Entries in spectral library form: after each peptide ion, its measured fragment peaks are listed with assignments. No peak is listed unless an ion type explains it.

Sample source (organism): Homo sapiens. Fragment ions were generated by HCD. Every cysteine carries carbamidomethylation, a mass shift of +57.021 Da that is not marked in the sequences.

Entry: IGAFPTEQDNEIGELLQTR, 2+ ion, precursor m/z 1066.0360
120.081   25% (immonium F)
129.066   2% (internal GA)
158.093   3% (y_1-NH3)
171.113   43% (b_2)
175.119   11% (y_1)
181.097   5% (internal PT-H2O)
199.108   6% (internal PT)
242.150   36% (b_3)
276.168   15% (y_2)
282.146   2% (internal EIG-H2O)
300.158   3% (internal EIG)
310.141   14% (internal PTE-H2O)
328.150   4% (internal PTE)
404.227   35% (y_3)
456.211   6% (internal PTEQ)
517.310   40% (y_4)
571.236   18% (internal PTEQD)
630.396   43% (y_5)
759.440   11% (y_6)
799.426   4% (y_7-NH3)
816.459   100% (y_7)
871.934   27% (y_15²⁺)
929.542   52% (y_8)
945.465   5% (y_16²⁺)
1058.586   15% (y_9)
1172.637   35% (y_10)
1287.663   31% (y_11)
1398.699   11% (y_12-NH3)
1415.719   16% (y_12)
1742.863   24% (y_15)
Probability: 99%

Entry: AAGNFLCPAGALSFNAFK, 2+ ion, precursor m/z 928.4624
115.087   9% (a_2)
120.081   62% (immonium F)
129.102   24% (y_1-H2O)
130.087   14% (y_1-NH3)
133.043   9% (immonium C(cam))
143.081   15% (b_2)
147.113   20% (y_1)
169.097   4% (internal PA)
172.072   10% (internal GN)
200.103   4% (b_3)
201.124   8% (internal LS)
226.118   11% (internal PAG)
233.165   9% (internal FL-CO)
234.123   4% (internal NF-CO)
242.150   7% (internal GAL)
243.109   9% (internal AGN)
261.160   8% (internal FL)
262.118   5% (internal NF)
274.121   7% (internal LC)
294.181   9% (y_2)
297.156   10% (internal PAGA)
314.147   18% (b_4)
319.139   17% (internal GNF)
329.127   8% (internal CPA)
333.156   4% (internal FNA)
365.219   4% (y_3)
390.177   9% (internal AGNF)
410.240   10% (internal PAGAL)
433.221   5% (a_5)
444.187   14% (b_5-NH3)
461.213   21% (b_5)
479.262   19% (y_4)
557.272   12% (b_6-NH3)
574.295   10% (b_6)
626.334   13% (y_5)
713.365   28% (y_6)
717.309   8% (b_7-NH3)
734.331   4% (b_7)
826.441   10% (y_7)
897.482   5% (y_8)
954.508   23% (y_9)
1025.535   13% (y_10)
1105.563   8% (y_11-NH3)
1122.594   100% (y_11)
1264.615   4% (y_12-H2O)
1265.600   9% (y_12-NH3)
1282.620   48% (y_12)
1395.713   16% (y_13)
Probability: 99%